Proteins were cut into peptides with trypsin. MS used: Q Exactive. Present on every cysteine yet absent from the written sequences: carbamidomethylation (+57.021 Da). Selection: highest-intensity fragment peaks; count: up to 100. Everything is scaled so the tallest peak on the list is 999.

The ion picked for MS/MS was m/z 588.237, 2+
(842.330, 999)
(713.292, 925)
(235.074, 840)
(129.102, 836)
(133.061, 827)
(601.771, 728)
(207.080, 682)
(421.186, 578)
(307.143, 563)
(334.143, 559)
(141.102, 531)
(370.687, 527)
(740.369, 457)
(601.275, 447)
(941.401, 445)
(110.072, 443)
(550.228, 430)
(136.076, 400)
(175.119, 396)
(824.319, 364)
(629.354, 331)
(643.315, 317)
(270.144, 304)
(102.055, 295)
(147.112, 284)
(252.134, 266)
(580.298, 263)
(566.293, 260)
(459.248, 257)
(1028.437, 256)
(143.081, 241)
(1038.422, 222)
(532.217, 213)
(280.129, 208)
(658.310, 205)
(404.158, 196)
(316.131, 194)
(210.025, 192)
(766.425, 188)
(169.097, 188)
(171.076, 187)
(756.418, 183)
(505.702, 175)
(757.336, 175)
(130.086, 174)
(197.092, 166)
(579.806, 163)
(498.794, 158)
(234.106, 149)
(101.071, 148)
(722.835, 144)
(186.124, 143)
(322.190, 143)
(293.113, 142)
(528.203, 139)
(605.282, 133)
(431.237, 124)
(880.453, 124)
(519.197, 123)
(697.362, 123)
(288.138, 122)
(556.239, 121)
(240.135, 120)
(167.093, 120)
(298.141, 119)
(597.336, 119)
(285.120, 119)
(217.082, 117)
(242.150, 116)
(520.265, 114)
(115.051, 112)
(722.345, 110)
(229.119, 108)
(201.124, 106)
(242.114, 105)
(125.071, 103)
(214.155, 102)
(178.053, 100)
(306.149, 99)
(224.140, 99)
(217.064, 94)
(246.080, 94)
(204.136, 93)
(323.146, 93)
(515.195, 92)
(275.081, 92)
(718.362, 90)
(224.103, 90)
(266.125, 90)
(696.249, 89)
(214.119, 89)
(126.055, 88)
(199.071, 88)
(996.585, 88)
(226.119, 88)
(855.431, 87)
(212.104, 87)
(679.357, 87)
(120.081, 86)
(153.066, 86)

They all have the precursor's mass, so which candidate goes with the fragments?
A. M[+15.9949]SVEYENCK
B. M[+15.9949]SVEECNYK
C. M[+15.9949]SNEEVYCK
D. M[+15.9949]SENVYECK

M[+15.9949]SVEYENCK, candidate A. Matched b and y ions per candidate: 10 for A, 7 for B, 5 for C and 5 for D.

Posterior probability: 99%
Interpreted peaks:
147.112 y1
307.143 y2
421.186 y3
550.228 y4
713.292 y5
842.330 y6
941.401 y7
1028.437 y8
235.074 b2
334.143 b3
129.102 y1-H2O
130.086 y1-NH3
404.158 y3-NH3
532.217 y4-H2O
824.319 y6-H2O
171.076 b2-CH4SO
217.064 b2-H2O
270.144 b3-CH4SO
316.131 b3-H2O
207.080 a2
306.149 a3
556.239 p-CH4SO^2+
102.055 immonium E
136.076 immonium Y